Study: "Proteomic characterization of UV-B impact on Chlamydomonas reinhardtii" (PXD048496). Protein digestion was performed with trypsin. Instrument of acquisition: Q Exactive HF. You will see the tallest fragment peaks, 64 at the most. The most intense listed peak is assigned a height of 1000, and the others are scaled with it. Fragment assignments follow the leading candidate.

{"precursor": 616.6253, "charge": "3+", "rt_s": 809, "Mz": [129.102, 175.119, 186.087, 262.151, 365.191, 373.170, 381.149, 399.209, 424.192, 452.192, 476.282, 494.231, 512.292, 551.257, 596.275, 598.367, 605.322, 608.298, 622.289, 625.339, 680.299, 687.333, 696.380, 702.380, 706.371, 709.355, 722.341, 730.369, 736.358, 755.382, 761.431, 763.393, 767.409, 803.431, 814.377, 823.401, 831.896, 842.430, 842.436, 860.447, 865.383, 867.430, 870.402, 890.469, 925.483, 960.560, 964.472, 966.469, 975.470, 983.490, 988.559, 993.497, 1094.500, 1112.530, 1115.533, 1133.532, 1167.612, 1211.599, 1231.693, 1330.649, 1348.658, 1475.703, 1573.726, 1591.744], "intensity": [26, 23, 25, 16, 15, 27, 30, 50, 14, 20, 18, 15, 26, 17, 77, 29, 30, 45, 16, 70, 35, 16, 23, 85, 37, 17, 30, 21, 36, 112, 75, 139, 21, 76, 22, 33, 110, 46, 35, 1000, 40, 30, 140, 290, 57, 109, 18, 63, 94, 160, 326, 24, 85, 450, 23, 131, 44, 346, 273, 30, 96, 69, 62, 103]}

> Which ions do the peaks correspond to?
175.119 [y_1] | 186.087 [b_3] | 262.151 [y_2] | 365.191 [int. NLH] | 381.149 [int. DGAH] | 399.209 [y_3] | 424.192 [b_10-H2O²⁺] | 494.231 [int. ENLH] | 512.292 [y_4] | 755.382 [y_6] | 831.896 [y_15²⁺] | 865.383 [b_10] | 870.402 [y_7] | 966.469 [y_8-NH3] | 983.490 [y_8] | 1112.530 [y_9] | 1211.599 [y_10] | 1330.649 [y_11-H2O] | 1348.658 [y_11] | 1573.726 [y_14-H2O] | 1591.744 [y_14]

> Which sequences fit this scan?
GGAADGAHVEIDENLHSR (99%)

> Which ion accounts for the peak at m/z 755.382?
At m/z 755.382: y_6, corresponding to the last 6 residues (ENLHSR), charge 1+.

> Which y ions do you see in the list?
y1, y2, y3, y4, y6, y7, y8, y9, y10, y11, y14 and y15.

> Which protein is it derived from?
E1 ubiquitin-activating enzyme (CHLRE_09g386400v5, A8J1C1), residues 26 to 43.

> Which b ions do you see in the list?
b3 and b10.